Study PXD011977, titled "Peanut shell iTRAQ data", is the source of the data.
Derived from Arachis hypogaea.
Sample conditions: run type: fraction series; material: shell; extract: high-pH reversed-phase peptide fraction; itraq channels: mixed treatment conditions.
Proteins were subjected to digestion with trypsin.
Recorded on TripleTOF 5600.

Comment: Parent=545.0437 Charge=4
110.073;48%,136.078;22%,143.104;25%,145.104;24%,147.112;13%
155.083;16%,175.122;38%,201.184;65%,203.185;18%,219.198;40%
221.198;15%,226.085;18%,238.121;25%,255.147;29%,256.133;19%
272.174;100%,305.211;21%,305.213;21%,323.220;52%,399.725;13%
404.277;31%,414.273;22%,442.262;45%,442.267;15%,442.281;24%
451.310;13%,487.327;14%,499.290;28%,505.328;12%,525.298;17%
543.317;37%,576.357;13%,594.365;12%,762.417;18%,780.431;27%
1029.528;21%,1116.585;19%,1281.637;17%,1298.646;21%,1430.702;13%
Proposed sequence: [+304.2054]-VTAENEIGVEDHQK[+304.2054], 0.90
Chemical formula: C79[13C]14H153N25[15N]2O32
Monoisotopic mass: 2176.1585 Da
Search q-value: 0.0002
Precursor neutral mass: 2176.146 Da
Order not fixed by the main ion series: E4-I7, G8-Q13
Labelled peaks:
* 110.07 = immonium H
* 305.21 = intact tag
* 404.28 = b1
* 451.31 = y1
* 505.33 = b2
* 576.36 = b3
* 1116.59 = y7